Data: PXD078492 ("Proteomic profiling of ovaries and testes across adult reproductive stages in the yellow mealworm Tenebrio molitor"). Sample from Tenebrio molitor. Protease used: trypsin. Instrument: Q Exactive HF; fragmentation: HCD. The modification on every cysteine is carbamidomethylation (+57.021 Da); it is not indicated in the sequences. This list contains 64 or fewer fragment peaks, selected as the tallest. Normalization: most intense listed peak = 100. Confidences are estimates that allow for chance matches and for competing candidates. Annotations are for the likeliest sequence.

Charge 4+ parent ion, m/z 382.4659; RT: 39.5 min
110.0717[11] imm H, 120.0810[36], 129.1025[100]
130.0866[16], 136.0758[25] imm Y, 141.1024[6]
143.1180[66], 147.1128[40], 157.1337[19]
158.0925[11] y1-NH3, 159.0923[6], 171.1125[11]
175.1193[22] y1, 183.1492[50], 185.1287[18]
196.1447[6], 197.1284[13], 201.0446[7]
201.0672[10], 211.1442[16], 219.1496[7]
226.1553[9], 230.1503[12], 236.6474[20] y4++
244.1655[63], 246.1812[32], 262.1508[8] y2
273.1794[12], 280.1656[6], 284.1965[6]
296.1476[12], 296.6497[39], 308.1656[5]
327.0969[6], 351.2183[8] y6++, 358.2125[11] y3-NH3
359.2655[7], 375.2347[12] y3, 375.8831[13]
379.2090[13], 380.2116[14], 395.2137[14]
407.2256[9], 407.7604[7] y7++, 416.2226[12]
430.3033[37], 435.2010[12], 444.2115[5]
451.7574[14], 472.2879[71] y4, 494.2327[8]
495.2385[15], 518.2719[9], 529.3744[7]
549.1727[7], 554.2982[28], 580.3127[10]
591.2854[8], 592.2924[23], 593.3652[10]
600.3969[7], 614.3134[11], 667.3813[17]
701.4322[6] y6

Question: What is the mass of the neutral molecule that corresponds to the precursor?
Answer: 1525.834 Da, where the mass equals 4 times (m/z − 1.00728).

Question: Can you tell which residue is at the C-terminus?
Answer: Arginine, i.e. R.

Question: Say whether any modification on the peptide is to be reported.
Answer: None to report.

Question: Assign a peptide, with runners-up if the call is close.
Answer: NQYHGLITKPLSR
How sure: almost certain

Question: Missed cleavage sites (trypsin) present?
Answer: The peptide contains none.